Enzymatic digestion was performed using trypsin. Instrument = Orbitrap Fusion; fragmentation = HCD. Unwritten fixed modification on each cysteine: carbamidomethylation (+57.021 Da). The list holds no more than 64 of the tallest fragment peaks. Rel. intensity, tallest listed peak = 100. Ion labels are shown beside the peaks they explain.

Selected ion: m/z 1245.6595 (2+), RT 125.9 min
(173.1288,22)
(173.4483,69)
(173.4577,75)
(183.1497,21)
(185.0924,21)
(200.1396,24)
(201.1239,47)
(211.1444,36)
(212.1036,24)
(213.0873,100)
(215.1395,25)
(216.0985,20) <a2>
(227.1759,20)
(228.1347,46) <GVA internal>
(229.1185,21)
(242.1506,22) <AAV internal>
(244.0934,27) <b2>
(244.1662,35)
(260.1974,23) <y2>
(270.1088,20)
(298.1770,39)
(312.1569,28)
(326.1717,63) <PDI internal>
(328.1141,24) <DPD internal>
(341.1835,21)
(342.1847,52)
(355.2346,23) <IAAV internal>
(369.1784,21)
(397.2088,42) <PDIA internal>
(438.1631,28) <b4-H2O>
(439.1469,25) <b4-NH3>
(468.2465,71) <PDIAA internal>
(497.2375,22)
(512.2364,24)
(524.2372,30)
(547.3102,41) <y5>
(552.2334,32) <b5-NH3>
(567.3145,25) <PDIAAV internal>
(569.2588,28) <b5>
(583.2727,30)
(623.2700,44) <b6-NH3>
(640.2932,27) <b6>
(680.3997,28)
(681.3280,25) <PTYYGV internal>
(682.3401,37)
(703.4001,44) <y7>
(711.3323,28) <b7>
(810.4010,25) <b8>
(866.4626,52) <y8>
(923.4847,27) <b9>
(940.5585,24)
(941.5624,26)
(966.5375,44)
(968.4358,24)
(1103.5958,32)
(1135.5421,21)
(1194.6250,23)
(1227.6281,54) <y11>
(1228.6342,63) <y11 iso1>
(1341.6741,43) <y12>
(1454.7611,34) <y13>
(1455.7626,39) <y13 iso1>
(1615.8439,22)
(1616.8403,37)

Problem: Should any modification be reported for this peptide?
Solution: No, none to report.

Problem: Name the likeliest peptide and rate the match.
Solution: QDPDIAAVLIINPTYYGVATDIK
Estimated confidence: 99%

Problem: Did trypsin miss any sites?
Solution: None.

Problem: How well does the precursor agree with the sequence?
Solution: That is an error of -0.4 ppm, since the calculated m/z is 1245.6600.